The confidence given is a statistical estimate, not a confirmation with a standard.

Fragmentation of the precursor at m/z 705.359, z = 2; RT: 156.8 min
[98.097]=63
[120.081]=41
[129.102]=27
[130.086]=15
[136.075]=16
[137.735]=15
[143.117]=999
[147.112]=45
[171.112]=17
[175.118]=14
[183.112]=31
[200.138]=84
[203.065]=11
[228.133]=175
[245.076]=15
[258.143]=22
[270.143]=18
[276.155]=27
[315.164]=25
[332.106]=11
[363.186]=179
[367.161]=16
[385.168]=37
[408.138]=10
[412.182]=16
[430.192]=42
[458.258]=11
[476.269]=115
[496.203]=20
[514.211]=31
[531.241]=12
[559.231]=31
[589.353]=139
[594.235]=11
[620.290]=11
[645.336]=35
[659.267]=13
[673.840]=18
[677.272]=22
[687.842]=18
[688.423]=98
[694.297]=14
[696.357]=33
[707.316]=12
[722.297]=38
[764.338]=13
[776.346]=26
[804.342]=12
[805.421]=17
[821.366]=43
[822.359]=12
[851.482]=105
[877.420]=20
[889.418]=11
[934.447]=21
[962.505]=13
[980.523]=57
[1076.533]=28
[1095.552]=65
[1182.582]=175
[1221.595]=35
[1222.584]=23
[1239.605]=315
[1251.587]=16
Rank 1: (cam)-LGSDEYVLLSEK (likely)
Measured neutral mass: 1408.703 Da
What each peak is: 129.102 -> y1-H2O, 130.086 -> y1-NH3, 136.075 -> immonium Y, 143.117 -> a1, 147.112 -> y1, 171.112 -> b1, 200.138 -> a2, 203.065 -> internal SD, 228.133 -> b2, 245.076 -> internal DE, 258.143 -> y2-H2O, 276.155 -> y2, 315.164 -> b3, 332.106 -> internal SDE, 363.186 -> y3, 408.138 -> internal DEY, 412.182 -> b4-H2O, 430.192 -> b4, 458.258 -> y4-H2O, 476.269 -> y4, 531.241 -> a5, 559.231 -> b5, 589.353 -> y5, 688.423 -> y6, 694.297 -> a6, 696.357 -> precursor-H2O^2, 722.297 -> b6, 821.366 -> b7, 851.482 -> y7, 934.447 -> b8, 980.523 -> y8, 1095.552 -> y9, 1182.582 -> y10, 1221.595 -> y11-H2O, 1222.584 -> y11-NH3, 1239.605 -> y11

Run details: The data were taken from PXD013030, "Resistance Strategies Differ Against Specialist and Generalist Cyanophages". Digested with trypsin. Spectra from Q Exactive, fragmentation method HCD.